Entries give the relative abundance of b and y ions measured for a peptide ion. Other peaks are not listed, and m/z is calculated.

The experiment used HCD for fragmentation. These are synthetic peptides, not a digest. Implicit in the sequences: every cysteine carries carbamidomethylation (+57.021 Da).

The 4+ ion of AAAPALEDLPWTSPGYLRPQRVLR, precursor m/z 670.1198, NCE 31
• 143.081 / 45 b2
• 175.119 / 5 y1
• 214.119 / 17 b3
• 311.171 / 6 b4
• 382.208 / 5 b5
• 384.746 / 1 y6++
• 452.274 / 13 y11+++
• 481.284 / 8 y12+++
• 495.293 / 4 b6
• 514.967 / 4 y13+++
• 576.993 / 2 y14+++
• 609.344 / 100 y15+++
• 624.335 / 2 b7
• 629.381 / 2 y10++
• 647.039 / 26 y16+++
• 677.907 / 36 y11++
• 685.381 / 14 y17+++
• 721.423 / 23 y12++
• 728.396 / 30 y18+++
• 739.362 / 4 b8
• 764.403 / 3 b21+++
• 766.090 / 31 y19+++
• 771.947 / 38 y13++
• 789.769 / 23 y20+++
• 822.120 / 45 y21+++
• 845.799 / 9 y22+++
• 864.986 / 16 y14++
• 913.513 / 66 y15++
• 970.055 / 6 y16++
• 1027.568 / 9 y17++
• 1092.090 / 7 y18++
• 1148.632 / 3 y19++

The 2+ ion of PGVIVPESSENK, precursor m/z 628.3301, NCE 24
• 147.113 / 7 y1
• 155.081 / 14 b2
• 254.150 / 37 b3
• 261.156 / 4 y2
• 367.234 / 43 b4
• 395.682 / 2 y7++
• 466.302 / 55 b5
• 564.262 / 6 y5
• 790.358 / 100 y7
• 889.426 / 32 y8
• 1002.510 / 23 y9
• 1101.579 / 5 y10
• 1158.600 / 6 y11

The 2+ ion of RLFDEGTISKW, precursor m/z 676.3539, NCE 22
• 205.097 / 28 y1
• 333.192 / 23 y2
• 420.224 / 26 y3
• 510.261 / 11 b9++
• 532.288 / 46 b4
• 574.309 / 35 b10++
• 661.330 / 12 b5
• 691.377 / 9 y6
• 819.400 / 25 b7
• 820.420 / 50 y7
• 932.484 / 100 b8
• 1019.516 / 100 b9
• 1147.611 / 39 b10

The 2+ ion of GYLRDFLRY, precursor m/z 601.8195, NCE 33
• 182.081 / 24 y1
• 221.092 / 41 b2
• 334.176 / 7 b3
• 338.182 / 15 y2
• 376.690 / 3 b6++
• 451.266 / 13 y3
• 490.277 / 22 b4
• 491.777 / 11 y7++
• 511.283 / 69 b8++
• 598.335 / 100 y4
• 605.304 / 100 b5
• 713.362 / 65 y5
• 752.373 / 43 b6
• 865.457 / 64 b7